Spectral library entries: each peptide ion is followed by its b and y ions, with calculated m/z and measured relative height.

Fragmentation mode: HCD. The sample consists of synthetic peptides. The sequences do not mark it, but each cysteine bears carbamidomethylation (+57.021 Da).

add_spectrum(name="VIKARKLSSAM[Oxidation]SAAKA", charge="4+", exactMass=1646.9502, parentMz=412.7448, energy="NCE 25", msms=[(527.840, 100, "b10²⁺"), (447.256, 91, "y5"), (289.187, 40, "y3"), (360.224, 29, "y4"), (479.273, 29, "y14³⁺"), (516.968, 24, "y15³⁺"), (401.241, 20, "b11³⁺"), (218.150, 18, "y2"), (297.649, 16, "y6²⁺"), (213.160, 15, "b2"), (352.229, 14, "b10³⁺"), (601.358, 13, "b11²⁺"), (644.874, 12, "b12²⁺"), (430.252, 7, "b12³⁺"), (594.292, 5, "y6"), (224.132, 5, "y5²⁺"), (492.322, 3, "b9²⁺"), (448.806, 3, "b8²⁺"), (180.616, 2, "y4²⁺"), (715.911, 2, "b14²⁺"), (680.392, 2, "b13²⁺"), (436.575, 1, "y13³⁺"), (333.168, 1, "y7²⁺"), (654.359, 1, "y13²⁺"), (405.290, 1, "b7²⁺")])

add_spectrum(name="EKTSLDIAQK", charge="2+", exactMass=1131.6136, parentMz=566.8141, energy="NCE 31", msms=[(875.483, 100, "y8"), (774.436, 43, "y7"), (346.208, 30, "y3"), (574.320, 25, "y5"), (258.145, 25, "b2"), (459.293, 21, "y4"), (147.113, 21, "y1"), (502.293, 21, "y9²⁺"), (687.404, 18, "y6"), (275.171, 14, "y2"), (359.193, 14, "b3"), (858.457, 11, "b8"), (674.336, 6, "b6"), (787.420, 3, "b7"), (986.515, 2, "b9"), (559.309, 2, "b5"), (429.732, 2, "b8²⁺"), (446.225, 2, "b4")])

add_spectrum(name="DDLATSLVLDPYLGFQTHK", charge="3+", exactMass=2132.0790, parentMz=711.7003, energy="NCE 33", msms=[(1090.568, 100, "y9"), (344.145, 84, "b3"), (717.368, 57, "y6"), (545.788, 55, "y9²⁺"), (1205.595, 47, "y10"), (231.061, 39, "b2"), (830.452, 31, "y7"), (1318.679, 31, "y11"), (603.301, 20, "y10²⁺"), (415.182, 20, "b4"), (660.346, 18, "y5"), (147.113, 18, "y1"), (659.843, 10, "y11²⁺"), (993.515, 9, "y8"), (513.278, 9, "y4"), (1417.747, 8, "y12"), (516.230, 8, "b5"), (895.478, 7, "y16²⁺"), (415.730, 5, "y7²⁺")])

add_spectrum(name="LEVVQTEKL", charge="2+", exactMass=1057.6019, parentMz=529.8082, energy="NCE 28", msms=[(816.483, 100, "y7"), (243.134, 93, "b2"), (717.414, 46, "y6"), (945.525, 28, "y8"), (618.346, 25, "y5"), (342.202, 25, "b3"), (490.287, 14, "y4"), (260.197, 9, "y2"), (927.515, 6, "b8"), (441.271, 5, "b4"), (389.239, 4, "y3"), (408.745, 4, "y7²⁺"), (132.102, 3, "y1"), (569.329, 2, "b5"), (670.377, 2, "b6"), (464.261, 1, "b8²⁺"), (309.676, 1, "y5²⁺")])

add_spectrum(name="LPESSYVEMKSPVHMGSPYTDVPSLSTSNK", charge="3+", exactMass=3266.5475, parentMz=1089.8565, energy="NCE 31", msms=[(833.436, 100, "y8"), (1052.504, 59, "y20²⁺"), (1408.695, 36, "y13"), (211.144, 28, "b2"), (932.505, 26, "y9"), (930.437, 24, "b17²⁺"), (1552.749, 23, "y15"), (536.267, 22, "y5"), (340.187, 19, "b3"), (792.890, 19, "b14²⁺"), (1246.593, 19, "y23²⁺"), (1148.579, 18, "y11"), (348.188, 15, "y3"), (1168.532, 14, "b21²⁺"), (1047.532, 13, "y10"), (1251.593, 13, "b11"), (1296.128, 12, "y24²⁺"), (1218.067, 12, "b22²⁺"), (905.425, 12, "b8"), (1182.072, 12, "y22²⁺"), (1377.659, 12, "y25²⁺"), (1464.691, 11, "y27²⁺"), (677.314, 11, "b6"), (514.251, 11, "b5"), (449.235, 11, "y4"), (1036.466, 10, "b9"), (147.113, 10, "y1"), (910.928, 10, "y17²⁺"), (1116.552, 10, "y21²⁺"), (1683.789, 9, "y16"), (776.383, 9, "b7"), (1495.728, 9, "y14"), (261.156, 8, "y2"), (960.462, 7, "y18²⁺")])

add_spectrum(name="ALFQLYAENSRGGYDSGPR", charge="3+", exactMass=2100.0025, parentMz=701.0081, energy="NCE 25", msms=[(764.842, 100, "y14²⁺"), (821.384, 84, "y15²⁺"), (885.414, 45, "y16²⁺"), (958.948, 40, "y17²⁺"), (683.311, 34, "y13²⁺"), (185.128, 13, "b2"), (647.792, 11, "y12²⁺"), (416.225, 10, "y4"), (460.255, 7, "b4"), (332.197, 6, "b3"), (573.340, 6, "b5"), (583.271, 5, "y11²⁺"), (165.100, 4, "y3²⁺"), (526.249, 2, "y10²⁺"), (808.358, 1, "y8"), (736.403, 1, "b6"), (1015.490, 1, "y18²⁺"), (807.440, 1, "b7"), (531.252, 1, "y5"), (482.733, 1, "y9²⁺"), (751.337, 1, "y7"), (936.483, 1, "b8"), (175.119, 1, "y1"), (843.400, 1, "b15²⁺"), (329.193, 1, "y3"), (272.172, 1, "y2")])

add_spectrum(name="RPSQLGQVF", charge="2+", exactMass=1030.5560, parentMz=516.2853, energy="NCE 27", msms=[(767.416, 100, "b7"), (866.484, 31, "b8"), (166.086, 30, "y1"), (265.155, 26, "y2"), (384.212, 24, "b7²⁺"), (433.746, 18, "b8²⁺"), (582.336, 17, "b5"), (639.357, 12, "b6"), (469.252, 7, "b4"), (320.182, 7, "b6²⁺"), (254.161, 3, "b2"), (291.672, 2, "b5²⁺"), (341.193, 1, "b3")])

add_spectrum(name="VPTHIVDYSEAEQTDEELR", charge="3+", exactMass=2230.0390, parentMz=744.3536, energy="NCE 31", msms=[(762.363, 100, "y6"), (890.421, 64, "y7"), (661.315, 57, "y5"), (546.288, 47, "y4"), (1019.464, 47, "y8"), (548.319, 35, "b5"), (288.203, 35, "y2"), (1090.501, 29, "y9"), (175.119, 27, "y1"), (925.478, 26, "b8"), (1141.552, 24, "b10"), (1212.589, 19, "b11"), (647.388, 18, "b6"), (1012.510, 17, "b9"), (417.246, 16, "y3"), (435.235, 13, "b4"), (1341.632, 12, "b12"), (571.280, 9, "b10²⁺"), (1219.544, 7, "y10"), (606.798, 4, "b11²⁺"), (1306.576, 4, "y11"), (197.128, 4, "b2"), (463.243, 4, "b8²⁺"), (735.349, 3, "b13²⁺")])

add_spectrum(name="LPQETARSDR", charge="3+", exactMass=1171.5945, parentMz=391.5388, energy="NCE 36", msms=[(481.736, 100, "y8²⁺"), (175.119, 61, "y1"), (530.263, 50, "y9²⁺"), (417.707, 37, "y7²⁺"), (353.186, 23, "y6²⁺"), (377.178, 17, "y3"), (302.662, 4, "y5²⁺"), (290.146, 4, "y2"), (211.144, 2, "b2"), (834.406, 1, "y7"), (267.143, 1, "y4²⁺"), (705.364, 1, "y6"), (499.749, 1, "b9²⁺"), (962.465, 1, "y8")])

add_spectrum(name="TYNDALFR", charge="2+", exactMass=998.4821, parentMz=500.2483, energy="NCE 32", msms=[(735.378, 100, "y6"), (506.309, 31, "y4"), (621.336, 22, "y5"), (265.118, 12, "b2"), (435.271, 9, "y3"), (175.119, 8, "y1"), (322.187, 8, "y2"), (898.442, 7, "y7"), (379.161, 1, "b3"), (449.725, 1, "y7²⁺"), (494.188, 1, "b4"), (368.193, 1, "y6²⁺"), (565.225, 1, "b5")])

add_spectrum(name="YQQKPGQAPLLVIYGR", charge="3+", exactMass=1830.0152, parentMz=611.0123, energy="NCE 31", msms=[(607.356, 100, "y5"), (720.440, 96, "y6"), (508.288, 86, "y4"), (930.577, 60, "y8"), (292.129, 39, "b2"), (465.792, 39, "y8²⁺"), (395.204, 38, "y3"), (901.453, 26, "b8"), (175.119, 24, "y1"), (833.524, 23, "y7"), (1283.747, 20, "y12"), (499.756, 18, "b9²⁺"), (451.230, 17, "b8²⁺"), (642.377, 16, "y12²⁺"), (770.454, 15, "y14²⁺"), (556.298, 15, "b10²⁺"), (420.188, 14, "b3"), (706.425, 14, "y13²⁺"), (830.416, 9, "b7"), (232.140, 8, "y2"), (1111.589, 8, "b10"), (1001.614, 8, "y9"), (702.357, 7, "b6"), (548.283, 5, "b4"), (645.336, 5, "b5")])

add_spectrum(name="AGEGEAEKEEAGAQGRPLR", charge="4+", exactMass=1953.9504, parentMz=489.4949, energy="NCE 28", msms=[(628.645, 100, "y18³⁺"), (566.624, 86, "y16³⁺"), (609.638, 50, "y17³⁺"), (504.602, 29, "y14³⁺"), (129.066, 14, "b2"), (592.313, 13, "y11²⁺"), (463.270, 13, "y9²⁺"), (427.751, 10, "y8²⁺"), (527.791, 9, "y10²⁺"), (756.400, 7, "y14²⁺"), (656.360, 6, "y12²⁺"), (437.909, 6, "y12³⁺"), (175.119, 6, "y1"), (258.108, 5, "b3"), (547.617, 4, "y15³⁺"), (849.432, 3, "y16²⁺")])